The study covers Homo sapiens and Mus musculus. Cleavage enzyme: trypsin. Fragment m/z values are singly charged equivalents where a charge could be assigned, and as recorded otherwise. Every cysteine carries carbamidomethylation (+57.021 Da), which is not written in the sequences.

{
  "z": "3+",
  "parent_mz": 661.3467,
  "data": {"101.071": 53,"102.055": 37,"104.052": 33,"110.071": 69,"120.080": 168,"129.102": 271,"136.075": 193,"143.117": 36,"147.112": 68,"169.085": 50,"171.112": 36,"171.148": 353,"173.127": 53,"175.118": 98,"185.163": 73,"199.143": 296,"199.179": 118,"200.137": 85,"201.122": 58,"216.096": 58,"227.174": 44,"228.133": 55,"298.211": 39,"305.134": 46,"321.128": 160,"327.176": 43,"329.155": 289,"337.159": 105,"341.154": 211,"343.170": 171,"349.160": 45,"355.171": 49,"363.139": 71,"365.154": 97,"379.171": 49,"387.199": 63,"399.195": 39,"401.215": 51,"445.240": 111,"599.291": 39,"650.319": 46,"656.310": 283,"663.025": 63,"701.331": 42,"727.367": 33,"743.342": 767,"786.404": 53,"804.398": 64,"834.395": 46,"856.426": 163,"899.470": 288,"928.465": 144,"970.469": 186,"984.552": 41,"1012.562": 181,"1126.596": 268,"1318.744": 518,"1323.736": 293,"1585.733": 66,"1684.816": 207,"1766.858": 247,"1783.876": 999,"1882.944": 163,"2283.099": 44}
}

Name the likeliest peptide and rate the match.
#1 VVVVRCEGINISGNFYR (confidence 0.99)

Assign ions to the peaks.
102.055 → imm. E
120.080 → imm. F
136.075 → imm. Y
143.117 → int(GI-CO)
171.112 → int(GI)
171.148 → a2
173.127 → int(IS-CO)
175.118 → y1
199.143 → b2
200.137 → int(IN-CO)
201.122 → int(IS)
228.133 → int(IN)
298.211 → b3
599.291 → y4
656.310 → y5
743.342 → y6
834.395 → y14-NH3^2
856.426 → y7
899.470 → b8
970.469 → y8
1012.562 → b9
1126.596 → b10
1585.733 → y13
1684.816 → y14
1766.858 → y15-NH3
1783.876 → y15
1882.944 → y16

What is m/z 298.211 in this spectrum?
m/z 298.211 represents b3, namely the first 3 residues (VVV), charge 1+.

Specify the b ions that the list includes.
b2, b3, b8, b9 and b10.